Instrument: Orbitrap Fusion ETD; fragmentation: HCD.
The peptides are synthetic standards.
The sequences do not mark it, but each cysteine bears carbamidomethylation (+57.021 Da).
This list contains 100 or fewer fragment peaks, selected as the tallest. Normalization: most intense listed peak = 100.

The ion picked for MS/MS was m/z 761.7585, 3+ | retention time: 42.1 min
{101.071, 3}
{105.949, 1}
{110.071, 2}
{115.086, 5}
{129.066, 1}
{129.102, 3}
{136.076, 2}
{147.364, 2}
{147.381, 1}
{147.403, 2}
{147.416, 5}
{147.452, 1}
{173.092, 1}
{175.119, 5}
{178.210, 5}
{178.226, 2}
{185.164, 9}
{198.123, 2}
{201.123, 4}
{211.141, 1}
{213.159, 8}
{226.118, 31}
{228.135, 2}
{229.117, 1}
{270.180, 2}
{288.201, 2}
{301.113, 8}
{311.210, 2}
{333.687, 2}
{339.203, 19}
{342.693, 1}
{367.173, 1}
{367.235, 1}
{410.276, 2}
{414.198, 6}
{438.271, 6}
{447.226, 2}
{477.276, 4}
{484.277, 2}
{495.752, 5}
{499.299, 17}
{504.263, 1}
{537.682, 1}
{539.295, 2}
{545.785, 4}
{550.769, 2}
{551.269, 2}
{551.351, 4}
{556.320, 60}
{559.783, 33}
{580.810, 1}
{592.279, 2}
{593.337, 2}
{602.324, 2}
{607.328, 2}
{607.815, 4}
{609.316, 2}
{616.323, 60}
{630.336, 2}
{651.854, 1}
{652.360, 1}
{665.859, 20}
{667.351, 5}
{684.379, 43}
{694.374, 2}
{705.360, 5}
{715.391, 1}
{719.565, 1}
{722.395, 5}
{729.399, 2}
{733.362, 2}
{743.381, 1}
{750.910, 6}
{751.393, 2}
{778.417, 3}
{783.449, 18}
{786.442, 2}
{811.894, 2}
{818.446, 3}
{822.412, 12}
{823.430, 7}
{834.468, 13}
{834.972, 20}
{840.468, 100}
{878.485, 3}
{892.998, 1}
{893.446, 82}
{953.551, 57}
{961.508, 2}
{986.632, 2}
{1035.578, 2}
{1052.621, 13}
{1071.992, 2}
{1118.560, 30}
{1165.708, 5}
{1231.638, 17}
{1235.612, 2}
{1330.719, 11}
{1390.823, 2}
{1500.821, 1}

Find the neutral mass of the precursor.
Neutral mass = 3 × (m/z − 1.00728) = 2282.254 Da.

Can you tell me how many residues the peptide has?
The peptide has 22 residues.

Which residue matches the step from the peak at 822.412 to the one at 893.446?
The observed gap, 71.034, agrees with the residue mass of alanine (A), 71.037.

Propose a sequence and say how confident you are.
DGQIISHAAPQLVLGVQGPNLR [99%]

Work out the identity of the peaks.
{"immonium Q": 101.071, "immonium H": 110.071, "y(1)": 175.119, "internal LV-CO": 185.164, "internal PQ-CO": 198.123, "internal IS": 201.123, "internal LV": 213.159, "internal PQ": 226.118, "internal VQ": 228.135, "internal VLG": 270.180, "y(2)": 288.201, "b(3)": 301.113, "internal PQL": 339.203, "y(6)^2+": 342.693, "internal SHAA": 367.173, "b(4)": 414.198, "internal PQLV": 438.271, "b(9)^2+": 447.226, "y(9)^2+": 477.276, "b(10)^2+": 495.752, "y(4)": 499.299, "y(5)-NH3": 539.295, "b(11)-H2O^2+": 550.769, "b(11)-NH3^2+": 551.269, "internal PQLVL": 551.351, "y(5)": 556.320, "b(11)^2+": 559.783, "b(12)-H2O^2+": 607.328, "b(12)-NH3^2+": 607.815, "b(12)^2+": 616.323, "b(13)^2+": 665.859, "y(6)-NH3": 667.351, "y(6)": 684.379, "b(14)^2+": 722.395, "b(7)-H2O": 733.362, "b(15)^2+": 750.910, "y(7)": 783.449, "b(8)": 822.412, "y(8)-NH3": 823.430, "y(8)": 840.468, "b(18)^2+": 892.998, "b(9)": 893.446, "y(9)": 953.551, "y(10)": 1052.621, "b(11)": 1118.560, "y(11)": 1165.708, "b(12)": 1231.638, "b(13)": 1330.719, "y(13)": 1390.823, "b(15)": 1500.821}